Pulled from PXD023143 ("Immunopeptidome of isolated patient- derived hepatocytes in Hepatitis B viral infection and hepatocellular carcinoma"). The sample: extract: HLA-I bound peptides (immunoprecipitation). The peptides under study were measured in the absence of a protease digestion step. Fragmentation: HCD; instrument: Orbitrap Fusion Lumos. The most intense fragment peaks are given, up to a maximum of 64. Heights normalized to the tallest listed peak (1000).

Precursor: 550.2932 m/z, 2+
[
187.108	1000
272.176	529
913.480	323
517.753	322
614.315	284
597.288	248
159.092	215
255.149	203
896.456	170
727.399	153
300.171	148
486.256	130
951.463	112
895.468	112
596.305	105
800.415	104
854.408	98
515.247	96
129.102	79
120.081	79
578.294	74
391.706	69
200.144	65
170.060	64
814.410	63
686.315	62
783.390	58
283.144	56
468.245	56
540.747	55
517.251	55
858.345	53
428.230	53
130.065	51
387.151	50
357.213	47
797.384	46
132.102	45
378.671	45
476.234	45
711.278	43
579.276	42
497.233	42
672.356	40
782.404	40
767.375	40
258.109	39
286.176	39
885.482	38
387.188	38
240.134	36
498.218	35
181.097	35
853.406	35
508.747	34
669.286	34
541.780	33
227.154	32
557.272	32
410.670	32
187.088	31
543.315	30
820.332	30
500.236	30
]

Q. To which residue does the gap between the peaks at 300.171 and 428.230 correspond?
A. Gap 128.059: glutamine (Q), residue mass 128.059.

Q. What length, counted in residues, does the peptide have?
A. Peptide length = 9 residues.

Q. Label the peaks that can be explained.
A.
- y2, 187.108
- y3, 286.176
- y5, 543.315
- y6, 672.356
- y7, 800.415
- b2, 300.171
- b3, 428.230
- b4, 557.272
- b5, 686.315
- b6, 814.410
- b7, 913.480
- y7-H2O, 782.404
- y7-NH3, 783.390
- y7-H2O²⁺, 391.706
- b5-NH3, 669.286
- b6-NH3, 797.384
- b7-H2O, 895.468
- b7-NH3, 896.456
- a2, 272.176
- a7, 885.482
- precursor-NH3²⁺, 541.780
- int. QE, 258.109
- int. EKV, 357.213
- int. QEE, 387.151
- int. EEK, 387.188
- int. EEKV, 486.256
- int. LQEE, 500.236
- int. QEEK, 515.247
- imm(W), 159.092

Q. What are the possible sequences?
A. WLQEEKVPA
Confidence in the match: almost certain, 99%
Runners-up: none

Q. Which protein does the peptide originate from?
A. Carbamoyl-phosphate synthase [ammonia], mitochondrial (CPS1, P31327), residues 152 to 160.

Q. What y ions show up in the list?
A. y2, y3, y5, y6 and y7.

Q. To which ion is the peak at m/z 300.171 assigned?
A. m/z: 300.171 | Ion: b2 | Description: the first 2 residues (WL), charge 1+